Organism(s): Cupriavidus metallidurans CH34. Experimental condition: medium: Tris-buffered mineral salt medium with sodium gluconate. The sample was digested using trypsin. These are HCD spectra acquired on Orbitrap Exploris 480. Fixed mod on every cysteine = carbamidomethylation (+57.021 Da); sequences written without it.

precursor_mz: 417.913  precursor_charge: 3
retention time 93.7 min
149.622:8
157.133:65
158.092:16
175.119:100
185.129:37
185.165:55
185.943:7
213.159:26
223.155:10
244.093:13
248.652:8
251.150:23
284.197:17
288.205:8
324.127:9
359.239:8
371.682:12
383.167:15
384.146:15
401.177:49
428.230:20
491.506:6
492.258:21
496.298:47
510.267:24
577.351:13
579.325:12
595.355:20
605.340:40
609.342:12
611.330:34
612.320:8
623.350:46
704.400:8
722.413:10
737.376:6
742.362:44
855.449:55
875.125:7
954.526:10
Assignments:
157.133 a(2)
158.092 y(1)-17
175.119 y(1)
185.129 b(2)
185.165 int(LV-28)
213.159 int(LV)
248.652 y(4)^2
284.197 int(ALV)
288.205 y(2)
324.127 int(DHA)
359.239 y(3)
371.682 y(6)^2
428.230 y(7)^2
496.298 y(4)
611.330 y(5)
742.362 y(6)
855.449 y(7)
954.526 y(8)
Match: LALVLMDHALR (confident)
Mods: none
Explained intensity: 60%
Backbone bonds with an ion: 9 of 10
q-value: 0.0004
Protein match: Chorismate synthase (aroC, Q1LPA2)
Cleavage: one end was not made by the enzyme
Residues the ladder does not order: L1-A2